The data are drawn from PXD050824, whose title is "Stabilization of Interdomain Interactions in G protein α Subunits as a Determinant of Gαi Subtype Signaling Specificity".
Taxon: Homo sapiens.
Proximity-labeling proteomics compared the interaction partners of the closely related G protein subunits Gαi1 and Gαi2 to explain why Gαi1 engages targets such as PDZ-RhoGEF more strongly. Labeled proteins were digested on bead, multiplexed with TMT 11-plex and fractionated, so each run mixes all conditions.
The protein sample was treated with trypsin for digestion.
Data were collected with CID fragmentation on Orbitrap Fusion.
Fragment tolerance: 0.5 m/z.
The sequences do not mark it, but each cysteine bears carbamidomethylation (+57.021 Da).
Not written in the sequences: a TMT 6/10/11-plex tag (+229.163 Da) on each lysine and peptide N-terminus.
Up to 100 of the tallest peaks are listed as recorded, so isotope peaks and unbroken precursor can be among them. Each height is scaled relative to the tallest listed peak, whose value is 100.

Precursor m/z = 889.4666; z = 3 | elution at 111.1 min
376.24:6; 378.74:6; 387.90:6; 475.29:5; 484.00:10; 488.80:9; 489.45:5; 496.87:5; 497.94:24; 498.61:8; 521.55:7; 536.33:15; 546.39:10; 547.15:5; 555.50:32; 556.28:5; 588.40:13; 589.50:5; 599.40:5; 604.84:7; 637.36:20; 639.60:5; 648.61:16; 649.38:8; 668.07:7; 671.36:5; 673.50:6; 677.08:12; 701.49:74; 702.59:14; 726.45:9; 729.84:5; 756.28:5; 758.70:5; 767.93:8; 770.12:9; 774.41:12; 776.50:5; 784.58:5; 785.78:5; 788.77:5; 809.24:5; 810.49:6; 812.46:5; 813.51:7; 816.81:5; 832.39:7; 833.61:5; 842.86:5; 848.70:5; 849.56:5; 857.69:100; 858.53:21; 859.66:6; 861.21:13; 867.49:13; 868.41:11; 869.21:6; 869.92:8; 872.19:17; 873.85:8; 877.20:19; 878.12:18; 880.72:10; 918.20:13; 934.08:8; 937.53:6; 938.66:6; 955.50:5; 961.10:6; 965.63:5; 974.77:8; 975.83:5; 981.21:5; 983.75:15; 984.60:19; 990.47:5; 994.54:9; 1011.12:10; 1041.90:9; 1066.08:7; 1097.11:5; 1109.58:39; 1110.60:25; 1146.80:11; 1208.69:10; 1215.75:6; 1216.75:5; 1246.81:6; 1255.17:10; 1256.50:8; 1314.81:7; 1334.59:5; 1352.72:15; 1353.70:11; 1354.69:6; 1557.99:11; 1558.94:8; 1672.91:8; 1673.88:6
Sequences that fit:
#1 TGSILPSVGSSVGSVN[Deamidated]GYHTCK | 0.99
PTMs: deamidation on N16
Error: -0.3 ppm
Explained intensity: 46%
Backbone bonds with an ion: 16 of 21
Stretches of unproven order: T1-S3, P6-V8, G13-S14
Assignments: 376.24 = y1+; 475.29 = b3+; 497.94 = y6++; 536.33 = y2+; 555.50 = y7++; 588.40 = b4+; 589.50 = b4+ isotope; 599.40 = b11-H2O++; 604.84 = y8++; 637.36 = y3+; 673.50 = a5+; 677.08 = y10++; 701.49 = b5+; 702.59 = b5+ isotope; 726.45 = y11++; 770.12 = y12++; 774.41 = y4+; 813.51 = y13++; 867.49 = b7-H2O+; 937.53 = y5+; 983.75 = y17++; 984.60 = b8+; 994.54 = y6+; 1066.08 = b20++; 1109.58 = y7+; 1110.60 = y7+ isotope; 1208.69 = y8+; 1215.75 = b11+; 1216.75 = b11+ isotope; 1314.81 = b12+; 1352.72 = y10+; 1353.70 = y10+ isotope; 1557.99 = b15+; 1558.94 = b15+ isotope; 1672.91 = b16+; 1673.88 = b16+ isotope